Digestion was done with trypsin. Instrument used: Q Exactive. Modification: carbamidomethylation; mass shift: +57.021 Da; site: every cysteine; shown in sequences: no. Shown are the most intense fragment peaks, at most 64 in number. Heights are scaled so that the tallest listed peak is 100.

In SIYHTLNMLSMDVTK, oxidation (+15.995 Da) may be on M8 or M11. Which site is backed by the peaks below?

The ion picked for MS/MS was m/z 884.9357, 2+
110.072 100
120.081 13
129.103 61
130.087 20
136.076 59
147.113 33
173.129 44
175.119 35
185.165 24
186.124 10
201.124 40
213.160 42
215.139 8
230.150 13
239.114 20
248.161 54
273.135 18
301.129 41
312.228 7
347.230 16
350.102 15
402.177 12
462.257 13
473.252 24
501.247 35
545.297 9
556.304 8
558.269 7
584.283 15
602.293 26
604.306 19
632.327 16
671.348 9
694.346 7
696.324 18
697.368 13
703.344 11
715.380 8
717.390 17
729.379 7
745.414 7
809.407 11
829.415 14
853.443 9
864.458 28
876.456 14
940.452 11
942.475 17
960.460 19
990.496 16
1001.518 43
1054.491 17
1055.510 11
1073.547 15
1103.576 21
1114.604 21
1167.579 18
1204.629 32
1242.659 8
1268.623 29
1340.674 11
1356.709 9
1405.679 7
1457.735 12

Site: M11. Peptide: SIYHTLNMLSM[Oxidation]DVTK. When tested against y6 at 696.324, b8 at 960.460 and b9 at 1073.547, the placement at M11 holds and the placement at M8 does not.

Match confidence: confident
What each peak is: 110.072 (Imm-H) | 129.103 (y1-18) | 136.076 (Imm-Y) | 248.161 (y2) | 173.129 (a2) | 301.129 (internal YH) | 201.124 (b2) | 501.247 (b4) | 147.113 (y1) | 1204.629 (y11-64) | 1268.623 (y11) | 602.293 (b5) | 473.252 (a4) | 1103.576 (y10-64) | 130.087 (y1-17) | 239.114 (internal HT) | 960.460 (b8) | 1167.579 (y10) | 273.135 (internal YH-28) | 696.324 (y6) | 1054.491 (y9) | 632.327 (y6-64) | 990.496 (y9-64) | 347.230 (y3) | 350.102 (internal SM[Oxidation]D) | 1073.547 (b9) | 829.415 (b7) | 876.456 (y8-64) | 462.257 (y4) | 230.150 (y2-18) | 697.368 (b6-18) | 402.177 (internal YHT) | 703.344 (y12^2) | 809.407 (y7) | 940.452 (y8) | 545.297 (y5-64) | 671.348 (y12-64^2) | 715.380 (b6) | 215.139 (internal TL) | 694.346 (y12-18^2) | 745.414 (y7-64) | 1405.679 (y12)